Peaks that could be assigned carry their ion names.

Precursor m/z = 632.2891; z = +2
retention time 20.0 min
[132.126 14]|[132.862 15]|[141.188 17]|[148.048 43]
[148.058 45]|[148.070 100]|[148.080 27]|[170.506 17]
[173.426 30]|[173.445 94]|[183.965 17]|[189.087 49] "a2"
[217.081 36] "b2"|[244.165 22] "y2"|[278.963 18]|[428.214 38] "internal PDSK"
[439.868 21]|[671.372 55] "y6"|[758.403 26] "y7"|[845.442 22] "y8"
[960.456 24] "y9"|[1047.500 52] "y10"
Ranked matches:
* SESDSSPDSKPK: very strong
Mods: none | Chemical formula: C50H82N14O24 | Mass error: +0.8 ppm | Backbone bonds with an ion: 6 of 11 | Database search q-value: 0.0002 | Protein: Serine/arginine repetitive matrix protein 2 (Srrm2, Q8BTI8) | Location: 1513-1524 | Species: Mus musculus | Stretches of unproven order: S1-E2, P7-K10, P11-K12

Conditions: Sample origin: Mus musculus. Immunoprecipitation of SLX/SLXL1 from mouse testis lysate followed by mass spectrometry. Testes from wild type, Slx knockout, Slxl1 knockout and double knockout males were compared to identify interacting proteins. Sample details: material: testis lysate; treatment: SLX/SLXL1 antibody immunoprecipitation. Proteolysis was carried out with trypsin. The technique used to fragment the peptides was HCD.